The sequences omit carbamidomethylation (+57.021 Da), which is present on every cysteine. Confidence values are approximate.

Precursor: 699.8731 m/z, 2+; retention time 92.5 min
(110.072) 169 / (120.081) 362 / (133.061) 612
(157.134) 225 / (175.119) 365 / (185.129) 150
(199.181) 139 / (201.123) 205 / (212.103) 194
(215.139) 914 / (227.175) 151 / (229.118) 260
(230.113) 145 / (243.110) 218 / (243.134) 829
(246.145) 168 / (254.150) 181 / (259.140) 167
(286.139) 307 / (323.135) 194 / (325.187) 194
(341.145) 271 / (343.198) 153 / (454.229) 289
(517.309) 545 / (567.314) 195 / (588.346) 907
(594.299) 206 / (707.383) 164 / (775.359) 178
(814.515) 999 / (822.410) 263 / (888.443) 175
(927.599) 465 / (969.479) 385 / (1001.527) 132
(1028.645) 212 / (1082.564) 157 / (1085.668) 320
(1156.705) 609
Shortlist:
1) NQITHIDFLAIN - 95%
Molecular formula: C63H99N17O19 | Precursor mass error: +1.0 ppm | Source protein: Large ribosomal subunit protein bL25 (rplY, Q99WA2) | Measured neutral mass: 1397.732 Da | Residues the ladder does not order: N1-Q2, I3-H5
Annotated peaks:
- 133.061: y1 +N
- 246.145: y2 +I
- 243.110: b2 +NQ
- 594.299: b5 +ITH
- 707.383: b6 +I
- 822.410: b7 +D
- 969.479: b8 +F
- 1082.564: b9 +L
- 229.118: y2-NH3
- 325.187: internal QIT-H2O
- 343.198: internal QIT
- 110.072: immonium H
- 120.081: immonium F

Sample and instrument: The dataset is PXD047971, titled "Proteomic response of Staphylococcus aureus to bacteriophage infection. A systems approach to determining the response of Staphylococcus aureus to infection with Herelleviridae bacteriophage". The sample is from Staphylococcus aureus. Sample conditions: strain: SA191REV (sequence type 239); material: cells; medium: LB. Proteolysis was carried out with trypsin. Spectra were acquired on Q Exactive HF.